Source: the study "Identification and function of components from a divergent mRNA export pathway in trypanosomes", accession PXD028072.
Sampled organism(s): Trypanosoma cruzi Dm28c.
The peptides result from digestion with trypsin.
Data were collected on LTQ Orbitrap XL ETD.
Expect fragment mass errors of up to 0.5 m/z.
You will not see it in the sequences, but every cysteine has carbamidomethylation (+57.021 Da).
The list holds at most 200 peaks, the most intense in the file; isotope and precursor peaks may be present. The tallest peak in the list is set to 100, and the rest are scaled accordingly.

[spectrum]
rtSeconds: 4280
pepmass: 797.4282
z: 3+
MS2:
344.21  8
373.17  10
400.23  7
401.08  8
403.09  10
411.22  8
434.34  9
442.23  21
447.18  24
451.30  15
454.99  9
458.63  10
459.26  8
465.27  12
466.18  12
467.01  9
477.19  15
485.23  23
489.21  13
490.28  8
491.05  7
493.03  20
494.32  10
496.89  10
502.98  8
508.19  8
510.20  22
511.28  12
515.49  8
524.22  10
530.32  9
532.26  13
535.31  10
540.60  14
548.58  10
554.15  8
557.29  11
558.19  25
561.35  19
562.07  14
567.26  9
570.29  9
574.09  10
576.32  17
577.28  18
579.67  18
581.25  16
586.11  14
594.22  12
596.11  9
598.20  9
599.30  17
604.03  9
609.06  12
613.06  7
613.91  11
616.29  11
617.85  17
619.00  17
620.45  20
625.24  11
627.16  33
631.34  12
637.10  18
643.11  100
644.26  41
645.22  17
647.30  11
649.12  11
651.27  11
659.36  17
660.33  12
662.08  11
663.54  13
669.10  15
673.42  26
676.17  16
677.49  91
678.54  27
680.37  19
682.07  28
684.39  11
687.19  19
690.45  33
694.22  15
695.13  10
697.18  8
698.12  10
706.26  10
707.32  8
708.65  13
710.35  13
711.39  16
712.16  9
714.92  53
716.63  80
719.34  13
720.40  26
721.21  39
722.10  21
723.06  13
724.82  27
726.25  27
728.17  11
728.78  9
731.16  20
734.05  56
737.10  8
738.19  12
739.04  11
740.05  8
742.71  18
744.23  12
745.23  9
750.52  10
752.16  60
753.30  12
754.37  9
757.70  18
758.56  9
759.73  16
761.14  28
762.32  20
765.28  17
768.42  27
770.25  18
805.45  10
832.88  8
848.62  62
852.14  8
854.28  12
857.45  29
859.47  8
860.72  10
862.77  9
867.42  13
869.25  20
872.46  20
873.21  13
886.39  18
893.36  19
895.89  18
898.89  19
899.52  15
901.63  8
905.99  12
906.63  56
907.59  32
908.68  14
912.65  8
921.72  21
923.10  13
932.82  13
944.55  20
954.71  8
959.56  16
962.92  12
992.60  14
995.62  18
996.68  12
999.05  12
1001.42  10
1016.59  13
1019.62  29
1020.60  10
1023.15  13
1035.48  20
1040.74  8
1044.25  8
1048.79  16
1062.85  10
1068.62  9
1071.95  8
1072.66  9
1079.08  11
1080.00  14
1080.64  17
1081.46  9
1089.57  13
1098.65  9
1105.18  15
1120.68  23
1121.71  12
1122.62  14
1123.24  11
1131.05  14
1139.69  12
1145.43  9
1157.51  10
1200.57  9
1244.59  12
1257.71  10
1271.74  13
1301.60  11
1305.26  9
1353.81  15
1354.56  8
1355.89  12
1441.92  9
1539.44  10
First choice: LVFSETPANPTLTLTDLTELSK
Estimated confidence: firm
Mods: none
Precursor error: -0.0 ppm
Explained intensity: 19%
Bonds covered: 11 of 21
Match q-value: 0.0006
Measured neutral mass: 2389.263 Da
Assignments: y5 = 577.28; y6 = 690.45; y7 = 805.45; y8 = 906.63; y9 = 1019.62; y10 = 1120.68; y13(2+) = 716.63; y20(2+) = 1089.57; b4 = 447.18; b5 = 576.32; b6 = 677.49; b9 = 959.56; y4-NH3 = 459.26; y16-H2O(2+) = 848.62; b12-H2O(2+) = 627.16; b14-H2O(2+) = 734.05; b6 iso1 = 678.54; y9 iso1 = 1020.60; y10 iso1 = 1121.71